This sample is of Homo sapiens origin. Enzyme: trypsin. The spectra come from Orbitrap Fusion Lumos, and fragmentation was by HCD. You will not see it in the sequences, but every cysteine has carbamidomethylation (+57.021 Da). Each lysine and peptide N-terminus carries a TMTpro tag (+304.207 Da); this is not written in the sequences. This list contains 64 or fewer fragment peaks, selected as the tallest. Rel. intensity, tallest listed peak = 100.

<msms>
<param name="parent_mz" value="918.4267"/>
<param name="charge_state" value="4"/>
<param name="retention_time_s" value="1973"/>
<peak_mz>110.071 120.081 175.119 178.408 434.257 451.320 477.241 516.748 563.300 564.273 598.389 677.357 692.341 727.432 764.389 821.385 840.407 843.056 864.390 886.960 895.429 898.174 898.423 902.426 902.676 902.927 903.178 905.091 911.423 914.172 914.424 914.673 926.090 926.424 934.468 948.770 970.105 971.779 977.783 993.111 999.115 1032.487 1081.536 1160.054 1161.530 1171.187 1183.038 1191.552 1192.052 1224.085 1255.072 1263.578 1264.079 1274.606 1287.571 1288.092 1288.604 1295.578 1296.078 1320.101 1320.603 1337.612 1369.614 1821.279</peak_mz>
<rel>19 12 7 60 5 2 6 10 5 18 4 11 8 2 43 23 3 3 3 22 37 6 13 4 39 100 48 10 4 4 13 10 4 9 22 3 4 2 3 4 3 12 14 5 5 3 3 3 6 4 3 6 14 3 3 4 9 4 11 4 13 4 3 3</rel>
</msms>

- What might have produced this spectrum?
  1. EEEELFPESERPEM[+15.9949]LSEQEHMSISGSSAR, 0.99

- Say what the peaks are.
  110.071 is immonium H, 120.081 is immonium F, 175.119 is y1, 434.257 is b1, 477.241 is y5, 516.748 is y10++, 563.300 is b2, 564.273 is y6, 677.357 is y7, 692.341 is b3, 764.389 is y8, 821.385 is b4, 840.407 is b11++, 895.429 is y9, 902.426 is p-CH4SO++++, 914.172 is p-NH3++++, 914.424 is p-NH3++++ isotope, 914.673 is p-NH3++++ 2nd isotope, 926.090 is b20+++, 926.424 is b20+++ isotope, 934.468 is b5, 1032.487 is y10, 1081.536 is b6, 1161.530 is y11, 1183.038 is b17-NH3++, 1191.552 is b17++, 1192.052 is b17++ isotope, 1263.578 is y23-CH4SO++, 1264.079 is y23-CH4SO++ isotope, 1295.578 is y23++, 1296.078 is y23++ isotope, 1320.101 is b19++